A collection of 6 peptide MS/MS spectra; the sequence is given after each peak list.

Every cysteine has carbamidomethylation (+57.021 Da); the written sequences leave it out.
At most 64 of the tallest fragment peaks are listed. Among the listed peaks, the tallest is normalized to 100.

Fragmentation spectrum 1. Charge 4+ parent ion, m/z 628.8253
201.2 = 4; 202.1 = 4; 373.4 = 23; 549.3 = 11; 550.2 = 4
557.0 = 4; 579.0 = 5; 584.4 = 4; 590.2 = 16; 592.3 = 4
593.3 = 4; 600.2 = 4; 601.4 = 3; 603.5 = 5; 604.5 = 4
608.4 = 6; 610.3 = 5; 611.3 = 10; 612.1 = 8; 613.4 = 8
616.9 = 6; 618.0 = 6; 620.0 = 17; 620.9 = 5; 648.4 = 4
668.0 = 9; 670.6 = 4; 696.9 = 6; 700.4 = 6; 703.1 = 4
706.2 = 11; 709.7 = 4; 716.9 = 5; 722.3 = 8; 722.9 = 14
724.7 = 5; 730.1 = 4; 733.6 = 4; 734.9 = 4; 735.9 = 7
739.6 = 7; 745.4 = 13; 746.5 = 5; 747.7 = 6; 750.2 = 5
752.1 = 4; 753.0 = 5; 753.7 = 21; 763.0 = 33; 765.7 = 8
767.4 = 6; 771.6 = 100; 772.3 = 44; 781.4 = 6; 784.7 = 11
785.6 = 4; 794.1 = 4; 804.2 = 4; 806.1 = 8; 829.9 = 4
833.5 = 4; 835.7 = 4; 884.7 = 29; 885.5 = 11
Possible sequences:
#1 TVM[+15.9949]GVVSDFILHHSEVPVTICR (98%)
Bonds covered: 5 of 21 | Precursor neutral mass: 2511.272 Da
Fragment assignments: 549.3 (y4); 648.4 (y5); 745.4 (y6); 373.4 (y6^2+); 668.0 (y11^2+); 771.6 (y20^3+); 201.2 (b2); 884.7 (b16^2+); 590.2 (b11^2+ or b16^3+); 772.3 (y13-H2O^2+ or y13-NH3^2+); 550.2 (y4 iso1); 746.5 (y6 iso1)

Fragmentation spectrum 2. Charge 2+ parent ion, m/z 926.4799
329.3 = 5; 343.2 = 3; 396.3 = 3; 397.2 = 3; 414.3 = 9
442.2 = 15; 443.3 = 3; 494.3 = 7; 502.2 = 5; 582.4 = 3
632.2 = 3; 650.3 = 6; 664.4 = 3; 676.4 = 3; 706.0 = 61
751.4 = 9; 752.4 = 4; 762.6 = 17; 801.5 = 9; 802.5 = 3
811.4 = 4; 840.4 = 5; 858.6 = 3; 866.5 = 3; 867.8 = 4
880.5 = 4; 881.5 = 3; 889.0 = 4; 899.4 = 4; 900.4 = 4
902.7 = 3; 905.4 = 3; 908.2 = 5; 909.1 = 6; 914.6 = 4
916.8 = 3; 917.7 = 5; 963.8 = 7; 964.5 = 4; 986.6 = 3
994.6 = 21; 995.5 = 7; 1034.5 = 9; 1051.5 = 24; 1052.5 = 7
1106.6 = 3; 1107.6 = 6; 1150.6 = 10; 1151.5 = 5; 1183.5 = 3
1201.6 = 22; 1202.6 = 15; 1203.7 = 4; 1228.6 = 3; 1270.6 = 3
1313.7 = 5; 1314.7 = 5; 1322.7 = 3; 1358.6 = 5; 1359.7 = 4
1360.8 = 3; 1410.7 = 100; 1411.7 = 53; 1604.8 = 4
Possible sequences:
#1 GGVDIPYVQGDSGIFVTK (98%)
Bonds covered: 10 of 17 | Precursor neutral mass: 1850.945 Da
Fragment assignments: 494.3 (y4); 664.4 (y6); 751.4 (y7); 866.5 (y8); 1051.5 (y10); 1150.6 (y11); 1313.7 (y12); 1410.7 (y13); 706.0 (y13^2+); 762.6 (y14^2+); 442.2 (b5); 801.5 (b8); 986.6 (b10); 1358.6 (b14); 1604.8 (b16); 905.4 (y9-H2O); 1034.5 (y10-NH3); 1228.6 (b13-NH3); 414.3 (a5); 443.3 (b5 iso1); 752.4 (y7 iso1); 802.5 (b8 iso1); 1052.5 (y10 iso1); 1151.5 (y11 iso1); 1314.7 (y12 iso1); 1359.7 (b14 iso1); 1411.7 (y13 iso1)

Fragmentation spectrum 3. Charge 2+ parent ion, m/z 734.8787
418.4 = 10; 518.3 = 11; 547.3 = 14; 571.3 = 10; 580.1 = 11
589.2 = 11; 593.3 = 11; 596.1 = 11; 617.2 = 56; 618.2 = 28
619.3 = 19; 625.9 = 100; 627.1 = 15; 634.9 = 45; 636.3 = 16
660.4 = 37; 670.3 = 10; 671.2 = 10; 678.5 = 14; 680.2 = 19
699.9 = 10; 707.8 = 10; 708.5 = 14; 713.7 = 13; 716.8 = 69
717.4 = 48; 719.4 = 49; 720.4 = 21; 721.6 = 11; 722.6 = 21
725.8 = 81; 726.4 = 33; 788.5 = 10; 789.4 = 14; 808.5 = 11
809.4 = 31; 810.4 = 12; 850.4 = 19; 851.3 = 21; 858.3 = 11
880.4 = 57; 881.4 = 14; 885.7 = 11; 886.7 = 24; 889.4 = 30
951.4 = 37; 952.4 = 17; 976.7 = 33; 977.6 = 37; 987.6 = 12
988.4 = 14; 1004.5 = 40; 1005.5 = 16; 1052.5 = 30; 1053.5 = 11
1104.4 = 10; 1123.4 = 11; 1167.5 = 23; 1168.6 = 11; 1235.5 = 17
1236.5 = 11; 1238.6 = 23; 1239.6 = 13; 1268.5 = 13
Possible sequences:
#1 ISTYDTQLEALSK (99%)
Bonds covered: 10 of 12 | Precursor neutral mass: 1467.743 Da
Fragment assignments: 418.4 (y4); 547.3 (y5); 660.4 (y6); 788.5 (y7); 889.4 (y8); 1004.5 (y9); 1167.5 (y10); 1268.5 (y11); 634.9 (y11^2+); 678.5 (y12^2+); 580.1 (b5); 809.4 (b7); 1235.5 (b11); 1104.4 (b10-H2O); 725.8 (precursor-H2O^2+); 810.4 (b7 iso1); 1005.5 (y9 iso1); 1168.6 (y10 iso1); 1236.5 (b11 iso1)

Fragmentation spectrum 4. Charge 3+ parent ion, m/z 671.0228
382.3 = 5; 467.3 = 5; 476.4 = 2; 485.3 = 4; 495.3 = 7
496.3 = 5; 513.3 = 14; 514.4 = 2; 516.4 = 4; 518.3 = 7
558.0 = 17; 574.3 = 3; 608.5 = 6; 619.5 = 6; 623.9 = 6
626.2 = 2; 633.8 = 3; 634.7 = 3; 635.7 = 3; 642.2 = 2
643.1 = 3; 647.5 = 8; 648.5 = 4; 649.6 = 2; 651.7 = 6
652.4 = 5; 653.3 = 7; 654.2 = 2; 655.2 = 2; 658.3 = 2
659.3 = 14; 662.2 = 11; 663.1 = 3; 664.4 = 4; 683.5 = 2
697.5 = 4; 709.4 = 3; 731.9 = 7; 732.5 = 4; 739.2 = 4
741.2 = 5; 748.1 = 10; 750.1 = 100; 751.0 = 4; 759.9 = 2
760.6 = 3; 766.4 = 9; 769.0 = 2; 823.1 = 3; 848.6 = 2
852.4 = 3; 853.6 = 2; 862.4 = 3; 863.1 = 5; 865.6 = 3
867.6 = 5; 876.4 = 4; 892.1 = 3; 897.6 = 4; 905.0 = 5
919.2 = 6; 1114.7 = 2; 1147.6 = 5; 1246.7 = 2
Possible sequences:
#1 EVNGIPVSTPEQLMDIIR (90%)
Bonds covered: 8 of 17 | Precursor neutral mass: 2010.047 Da
Fragment assignments: 516.4 (y4); 647.5 (y5); 760.6 (y6); 1114.7 (y9); 558.0 (y9^2+); 608.5 (y10^2+); 750.1 (y13^2+); 892.1 (y16^2+); 513.3 (b5); 709.4 (b7); 897.6 (b9); 748.1 (b14^2+); 514.4 (b5 iso1); 648.5 (y5 iso1)

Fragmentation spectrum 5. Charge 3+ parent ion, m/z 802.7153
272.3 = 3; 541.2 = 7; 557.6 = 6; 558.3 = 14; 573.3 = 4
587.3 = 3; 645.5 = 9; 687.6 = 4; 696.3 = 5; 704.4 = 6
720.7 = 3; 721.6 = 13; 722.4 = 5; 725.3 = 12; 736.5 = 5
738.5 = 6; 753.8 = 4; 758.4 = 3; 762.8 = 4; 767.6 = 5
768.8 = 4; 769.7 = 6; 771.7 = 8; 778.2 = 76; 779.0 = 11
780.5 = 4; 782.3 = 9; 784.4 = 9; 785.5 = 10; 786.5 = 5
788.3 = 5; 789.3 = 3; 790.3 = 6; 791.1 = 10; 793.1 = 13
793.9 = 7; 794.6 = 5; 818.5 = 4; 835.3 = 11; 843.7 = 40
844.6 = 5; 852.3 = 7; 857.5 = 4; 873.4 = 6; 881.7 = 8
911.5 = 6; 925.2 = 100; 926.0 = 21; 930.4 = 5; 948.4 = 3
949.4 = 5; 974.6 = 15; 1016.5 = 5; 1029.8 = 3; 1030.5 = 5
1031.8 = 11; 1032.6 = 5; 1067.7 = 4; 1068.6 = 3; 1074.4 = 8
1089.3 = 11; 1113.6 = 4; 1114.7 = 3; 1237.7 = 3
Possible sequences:
#1 NDDNVYMPTDKPSGNINATIAR (99%)
Bonds covered: 10 of 21 | Precursor neutral mass: 2405.124 Da
Fragment assignments: 645.5 (y6); 758.4 (y7); 1016.5 (y10); 1113.6 (y11); 557.6 (y11^2+); 778.2 (y15^2+); 843.7 (y16^2+); 925.2 (y17^2+); 1031.8 (y19^2+); 1089.3 (y20^2+); 558.3 (b5); 852.3 (b7); 949.4 (b8); 881.7 (b16^2+); 911.5 (y9-H2O); 704.4 (b6-NH3); 835.3 (b7-NH3)

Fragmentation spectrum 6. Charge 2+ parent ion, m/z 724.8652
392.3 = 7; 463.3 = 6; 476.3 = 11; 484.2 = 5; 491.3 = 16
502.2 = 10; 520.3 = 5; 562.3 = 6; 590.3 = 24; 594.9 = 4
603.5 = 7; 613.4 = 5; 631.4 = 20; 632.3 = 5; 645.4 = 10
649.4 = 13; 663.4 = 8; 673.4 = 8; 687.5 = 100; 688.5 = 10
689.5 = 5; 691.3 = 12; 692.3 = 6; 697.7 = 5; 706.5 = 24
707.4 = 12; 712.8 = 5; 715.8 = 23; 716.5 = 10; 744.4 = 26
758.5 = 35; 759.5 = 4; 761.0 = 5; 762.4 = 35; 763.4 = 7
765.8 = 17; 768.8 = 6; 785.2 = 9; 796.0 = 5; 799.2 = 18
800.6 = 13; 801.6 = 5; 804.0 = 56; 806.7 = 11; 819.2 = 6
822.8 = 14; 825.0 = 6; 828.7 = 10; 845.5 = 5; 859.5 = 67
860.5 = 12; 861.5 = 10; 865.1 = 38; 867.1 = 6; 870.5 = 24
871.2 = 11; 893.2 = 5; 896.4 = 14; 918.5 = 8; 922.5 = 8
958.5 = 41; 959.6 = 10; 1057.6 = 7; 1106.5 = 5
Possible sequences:
#1 MEMVVTAPASGTVR (99%)
Bonds covered: 6 of 13 | Precursor neutral mass: 1447.716 Da
Fragment assignments: 687.5 (y7); 758.5 (y8); 859.5 (y9); 958.5 (y10); 1057.6 (y11); 594.9 (y12^2+); 392.3 (b3); 491.3 (b4); 691.3 (b6); 762.4 (b7); 673.4 (b6-H2O); 744.4 (b7-H2O); 463.3 (a4); 562.3 (a5); 663.4 (a6); 590.3 (b5 or y6); 688.5 (y7 iso1); 692.3 (b6 iso1); 759.5 (y8 iso1); 763.4 (b7 iso1); 860.5 (y9 iso1); 959.6 (y10 iso1)

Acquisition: The sample is from Magallana gigas. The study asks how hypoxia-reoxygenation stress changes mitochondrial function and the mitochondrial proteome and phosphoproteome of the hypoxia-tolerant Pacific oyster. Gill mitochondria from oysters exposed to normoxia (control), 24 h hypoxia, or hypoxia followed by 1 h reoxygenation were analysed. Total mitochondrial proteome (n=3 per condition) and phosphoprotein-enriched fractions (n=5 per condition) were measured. The sample: material: gill mitochondria; extract: phosphoprotein-enriched mitochondrial proteins. Peptides were produced with trypsin as the protease. Fragment m/z values are accurate only to about 0.5.